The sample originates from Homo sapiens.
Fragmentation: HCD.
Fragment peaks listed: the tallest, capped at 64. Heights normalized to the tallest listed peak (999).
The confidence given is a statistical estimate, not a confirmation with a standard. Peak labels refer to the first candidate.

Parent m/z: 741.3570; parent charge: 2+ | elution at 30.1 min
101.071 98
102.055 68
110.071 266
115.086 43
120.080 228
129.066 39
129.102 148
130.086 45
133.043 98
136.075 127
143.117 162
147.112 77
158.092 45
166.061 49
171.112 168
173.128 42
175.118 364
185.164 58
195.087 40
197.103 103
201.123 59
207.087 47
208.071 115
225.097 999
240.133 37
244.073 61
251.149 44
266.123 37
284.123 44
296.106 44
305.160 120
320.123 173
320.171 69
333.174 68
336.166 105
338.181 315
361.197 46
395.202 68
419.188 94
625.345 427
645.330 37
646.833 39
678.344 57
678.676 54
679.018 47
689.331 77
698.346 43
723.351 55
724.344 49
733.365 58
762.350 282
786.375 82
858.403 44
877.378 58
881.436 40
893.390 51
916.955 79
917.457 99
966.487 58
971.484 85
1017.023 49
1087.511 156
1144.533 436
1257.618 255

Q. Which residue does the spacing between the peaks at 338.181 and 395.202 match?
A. Observed 57.021, residue mass 57.021, matched to glycine (G).

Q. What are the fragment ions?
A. [(175.118, "y1 +R"), (762.350, "y6"), (877.378, "y7 +D"), (1087.511, "y9 +PL"), (1144.533, "y10 +G"), (1257.618, "y11 +L"), (225.097, "b2 +SH"), (338.181, "b3 +L"), (395.202, "b4 +G"), (158.092, "y1-NH3"), (689.331, "y12-NH3^2"), (207.087, "b2-H2O"), (320.171, "b3-H2O"), (197.103, "a2"), (143.117, "int(LG-CO)"), (171.112, "int(LG)"), (251.149, "int(HL)"), (101.071, "Imm-Q"), (102.055, "Imm-E"), (110.071, "Imm-H")]

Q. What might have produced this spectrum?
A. SHLGPLDGSWQER, probability 0.99

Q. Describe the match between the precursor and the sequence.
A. m/z (calc) = 741.3602; error = -4.3 ppm.

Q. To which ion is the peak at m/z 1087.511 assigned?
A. m/z 1087.511 represents y9, namely the last 9 residues (PLDGSWQER), charge 1+.

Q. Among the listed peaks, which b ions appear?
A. b2, b3 and b4.